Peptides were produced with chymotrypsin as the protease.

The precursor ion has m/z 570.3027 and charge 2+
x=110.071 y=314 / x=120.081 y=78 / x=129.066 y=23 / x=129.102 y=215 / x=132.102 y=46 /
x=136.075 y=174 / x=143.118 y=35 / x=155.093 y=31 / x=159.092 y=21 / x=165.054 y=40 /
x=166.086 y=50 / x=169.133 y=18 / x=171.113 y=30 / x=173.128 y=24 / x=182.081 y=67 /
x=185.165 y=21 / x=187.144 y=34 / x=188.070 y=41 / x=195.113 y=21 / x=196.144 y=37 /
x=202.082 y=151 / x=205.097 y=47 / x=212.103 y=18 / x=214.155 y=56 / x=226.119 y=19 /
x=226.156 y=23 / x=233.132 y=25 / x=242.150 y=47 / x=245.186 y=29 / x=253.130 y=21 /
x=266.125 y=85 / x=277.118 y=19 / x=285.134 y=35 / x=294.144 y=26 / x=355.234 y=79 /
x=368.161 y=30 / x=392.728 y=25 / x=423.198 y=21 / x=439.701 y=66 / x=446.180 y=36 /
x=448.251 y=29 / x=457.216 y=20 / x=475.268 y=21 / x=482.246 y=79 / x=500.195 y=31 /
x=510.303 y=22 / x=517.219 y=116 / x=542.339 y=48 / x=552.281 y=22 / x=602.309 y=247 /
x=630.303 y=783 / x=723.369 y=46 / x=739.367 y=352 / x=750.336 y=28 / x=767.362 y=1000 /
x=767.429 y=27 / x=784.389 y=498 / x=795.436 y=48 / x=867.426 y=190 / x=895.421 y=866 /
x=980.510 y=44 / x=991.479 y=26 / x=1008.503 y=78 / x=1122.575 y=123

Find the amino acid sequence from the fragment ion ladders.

The precursor appears at m/z 570.3027 with charge 2+; its neutral mass is 1138.591 Da.

Start at 19.018 (water plus a proton) and follow the y series from the C-terminus:
y1 132.102: +113.084 = L/I
y2 245.186: +113.084 = L/I
y4 510.303: +265.117 = a mass that would fit H + Q
Taking the last y ion from MH+ leaves 629.30 = an unread stretch

Reading the b ions from the N-terminus, with a proton (1.007) as the start:
b? 446.180: +445.173 = an unread stretch
b? 517.219: +71.039 = A
b? 630.303: +113.084 = L/I
b? 767.362: +137.059 = H
b? 895.421: +128.059 = Q
b? 1008.503: +113.082 = L/I
Taking water and the last b ion from MH+ leaves 113.08 = L/I

Together the steps give [445.173 Da]ALHQLL, with each open stretch written as its mass. Read L as L or I.

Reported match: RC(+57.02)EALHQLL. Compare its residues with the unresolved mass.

445.173 Da is RC(+57.02)E, whose residues add up to 445.174.
Whole peptide: calculated 1138.592 Da, measured 1138.591.

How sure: near certain
Annotation: {"b6": 767.362, "b7": 895.421, "b5": 630.303, "a6": 739.367, "H immonium": 110.071, "a5": 602.309, "a7": 867.426, "b4": 517.219, "internal HQ": 266.125, "y3-H2O": 355.234, "b8": 1008.503, "b7-NH3^2": 439.701, "internal QL-CO": 214.155, "internal QL": 242.150, "y1": 132.102, "a8": 980.510, "b3": 446.180, "b4-NH3": 500.195, "y2": 245.186, "b6-NH3": 750.336, "b8-NH3": 991.479, "y4": 510.303}